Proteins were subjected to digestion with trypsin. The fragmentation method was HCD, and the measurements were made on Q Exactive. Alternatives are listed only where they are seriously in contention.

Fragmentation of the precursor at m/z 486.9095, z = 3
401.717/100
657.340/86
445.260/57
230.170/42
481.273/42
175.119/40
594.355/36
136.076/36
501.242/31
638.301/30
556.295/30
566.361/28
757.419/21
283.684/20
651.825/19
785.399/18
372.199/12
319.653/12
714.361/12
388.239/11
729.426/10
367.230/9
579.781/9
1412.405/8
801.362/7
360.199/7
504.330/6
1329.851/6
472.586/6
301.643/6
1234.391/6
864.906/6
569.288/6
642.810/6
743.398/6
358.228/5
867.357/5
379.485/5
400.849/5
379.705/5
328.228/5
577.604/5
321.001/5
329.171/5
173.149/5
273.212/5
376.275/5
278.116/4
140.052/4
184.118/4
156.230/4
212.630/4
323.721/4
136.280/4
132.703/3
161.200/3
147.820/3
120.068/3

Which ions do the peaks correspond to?
230.170,whole tag
481.273,b3
175.119,y1
594.355,b4
136.076,immonium Y
501.242,y4-CH4SO
638.301,y5-CH4SO
566.361,a4
757.419,b5
372.199,y3-CH4SO
729.426,a5
367.230,b1
801.362,y6-CH4SO
569.288,b8²⁺
642.810,b9²⁺
184.118,b1²⁺
212.630,b2²⁺

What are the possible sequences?
(+229.16)-HGGLYHENM(+15.99)R 95%

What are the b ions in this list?
b1, b2, b3, b4, b5, b8 and b9.